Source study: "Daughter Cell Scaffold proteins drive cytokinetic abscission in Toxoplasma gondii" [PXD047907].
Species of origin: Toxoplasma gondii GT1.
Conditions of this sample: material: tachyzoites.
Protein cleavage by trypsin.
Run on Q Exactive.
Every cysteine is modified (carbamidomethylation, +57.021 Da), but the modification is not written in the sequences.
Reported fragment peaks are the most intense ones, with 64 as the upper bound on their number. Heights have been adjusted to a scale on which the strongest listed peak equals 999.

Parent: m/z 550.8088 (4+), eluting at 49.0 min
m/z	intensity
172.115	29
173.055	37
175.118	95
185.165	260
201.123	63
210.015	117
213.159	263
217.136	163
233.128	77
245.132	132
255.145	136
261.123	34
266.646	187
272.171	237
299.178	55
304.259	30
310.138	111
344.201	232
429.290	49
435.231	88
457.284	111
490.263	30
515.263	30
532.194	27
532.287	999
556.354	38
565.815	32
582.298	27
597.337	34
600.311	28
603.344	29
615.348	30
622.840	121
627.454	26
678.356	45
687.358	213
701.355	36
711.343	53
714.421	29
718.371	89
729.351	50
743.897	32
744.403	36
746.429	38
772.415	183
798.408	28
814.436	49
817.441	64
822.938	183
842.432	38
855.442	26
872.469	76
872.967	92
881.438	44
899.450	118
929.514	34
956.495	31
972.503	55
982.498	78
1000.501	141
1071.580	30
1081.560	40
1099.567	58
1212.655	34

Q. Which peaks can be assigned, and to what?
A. 175.118 (y1), 185.165 (a2), 201.123 (VT internal), 213.159 (b2), 217.136 (ML-28 internal), 233.128 (PY-28 internal), 245.132 (ML internal), 255.145 (y2-17), 261.123 (PY internal), 266.646 (y4^2), 272.171 (y2), 344.201 (b3), 429.290 (a4), 435.231 (y3), 457.284 (b4), 515.263 (y4-17), 532.287 (y4), 556.354 (b5), 565.815 (y9^2), 622.840 (y10^2), 678.356 (y11-18^2), 687.358 (y11^2), 714.421 (b7), 743.897 (y12^2), 744.403 (y12^2 isotope), 746.429 (y6), 772.415 (y13^2), 814.436 (y14-17^2), 822.938 (y14^2), 872.469 (y15^2), 872.967 (y15^2 isotope)

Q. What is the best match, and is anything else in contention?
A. LVMLVTGIENIRDTIPYPR [very high]

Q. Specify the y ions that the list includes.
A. y1, y2, y3, y4, y6, y9, y10, y11, y12, y13, y14 and y15.

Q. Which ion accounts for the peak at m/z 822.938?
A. Peak m/z 822.938 -> y14^2: the last 14 residues (TGIENIRDTIPYPR), charge 2+.

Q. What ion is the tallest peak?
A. m/z 532.287: y4, the last 4 residues (PYPR), charge 1+.